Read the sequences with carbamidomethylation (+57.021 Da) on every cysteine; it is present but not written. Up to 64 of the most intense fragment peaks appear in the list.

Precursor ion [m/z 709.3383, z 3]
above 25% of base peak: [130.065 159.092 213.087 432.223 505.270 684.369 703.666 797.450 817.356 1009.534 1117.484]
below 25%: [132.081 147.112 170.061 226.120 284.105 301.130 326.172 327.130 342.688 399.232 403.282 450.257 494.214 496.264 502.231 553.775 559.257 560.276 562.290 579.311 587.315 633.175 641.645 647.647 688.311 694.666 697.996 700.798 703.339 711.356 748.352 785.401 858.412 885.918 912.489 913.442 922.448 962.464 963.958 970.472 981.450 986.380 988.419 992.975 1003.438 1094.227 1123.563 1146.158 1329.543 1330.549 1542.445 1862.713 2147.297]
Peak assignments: 147.112 y1+, 450.257 y4+, 587.315 y5+, 684.369 y6+, 342.688 y6++, 797.450 y7+, 399.232 y7++, 912.489 y8+, 1009.534 y9+, 505.270 y9++, 1123.563 y10+, 562.290 y10++, 970.472 y16++, 559.257 b4+, 688.311 b5+, 817.356 b6+, 1003.438 b7+, 1117.484 b8+, 1329.543 b10+, 496.264 y9-H2O++, 553.775 y10-NH3++, 981.450 b16-H2O++, 703.339 precursor-H2O+++, 703.666 precursor-NH3+++, 213.087 internal-PD, 226.120 internal-PQ, 301.130 internal-WN, 326.172 internal-PDL, 327.130 internal-NPD, 502.231 internal-PQFE, 159.092 imm W, 1330.549 b10+ iso1
Best match: WPQFEEWNPDLPHTTTK
Assignment confidence: firm, 99%
Chemical formula: C99H136N24O29 | Matched intensity: 74% | From protein: Protein kinase C and casein kinase substrate in neurons protein 1 (PACSIN1, Q9BY11) | Location: 299-315 | Taxon: Homo sapiens | Residues the ladder does not order: P2-F4

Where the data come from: This one is from Homo sapiens. For these spectra the fragmentation method was HCD.